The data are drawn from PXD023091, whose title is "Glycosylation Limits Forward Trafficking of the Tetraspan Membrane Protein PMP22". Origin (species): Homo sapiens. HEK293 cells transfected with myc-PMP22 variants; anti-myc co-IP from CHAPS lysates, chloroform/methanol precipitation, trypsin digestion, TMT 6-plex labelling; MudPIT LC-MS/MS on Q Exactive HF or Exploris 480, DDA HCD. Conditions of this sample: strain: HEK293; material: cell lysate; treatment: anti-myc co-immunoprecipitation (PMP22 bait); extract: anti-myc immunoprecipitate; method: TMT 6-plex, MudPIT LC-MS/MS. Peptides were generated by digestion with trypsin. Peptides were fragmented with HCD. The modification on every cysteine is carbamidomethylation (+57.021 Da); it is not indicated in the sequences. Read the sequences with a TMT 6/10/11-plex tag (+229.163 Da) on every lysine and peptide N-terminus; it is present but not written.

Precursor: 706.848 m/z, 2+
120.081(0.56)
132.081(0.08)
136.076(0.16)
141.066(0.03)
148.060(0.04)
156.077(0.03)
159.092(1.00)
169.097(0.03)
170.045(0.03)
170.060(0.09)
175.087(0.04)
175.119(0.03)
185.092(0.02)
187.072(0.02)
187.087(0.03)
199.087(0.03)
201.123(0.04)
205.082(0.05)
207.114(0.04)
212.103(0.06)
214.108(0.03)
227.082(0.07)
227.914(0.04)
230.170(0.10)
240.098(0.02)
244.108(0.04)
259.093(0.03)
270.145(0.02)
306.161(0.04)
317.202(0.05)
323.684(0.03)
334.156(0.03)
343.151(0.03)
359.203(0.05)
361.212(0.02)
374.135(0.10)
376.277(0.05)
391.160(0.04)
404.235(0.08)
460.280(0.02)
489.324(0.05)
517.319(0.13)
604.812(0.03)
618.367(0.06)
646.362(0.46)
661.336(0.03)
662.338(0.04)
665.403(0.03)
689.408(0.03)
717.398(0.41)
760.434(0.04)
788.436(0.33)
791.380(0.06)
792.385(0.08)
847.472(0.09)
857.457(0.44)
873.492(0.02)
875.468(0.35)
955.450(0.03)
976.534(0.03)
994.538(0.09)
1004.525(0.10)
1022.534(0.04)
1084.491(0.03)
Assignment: SSLEAASFWGE (99%)
Bond coverage: 10 of 10 | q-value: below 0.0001 | Protein match: Serine/threonine-protein kinase RIO2 (RIOK2, Q9BVS4) | Location: 542-552 | Taxon: Homo sapiens
Peak labels: y1 +E (148.060), y2 +G (205.082), y3 +W (391.160), b1 +S (317.202), b2 +S (404.235), b3 +L (517.319), b4 +E (646.362), b5 +A (717.398), b6 +A (788.436), b7 +S (875.468), b8 +F (1022.534), y2-H2O (187.072), b7-H2O (857.457), b8-H2O (1004.525), a3 (489.324), a4 (618.367), a5 (689.408), a7 (847.472), a8 (994.538), internal SL (201.123), internal WG (244.108), internal FW-CO (306.161), internal FW (334.156), imm. F (120.081), imm. W (159.092), cleaved tag (230.170)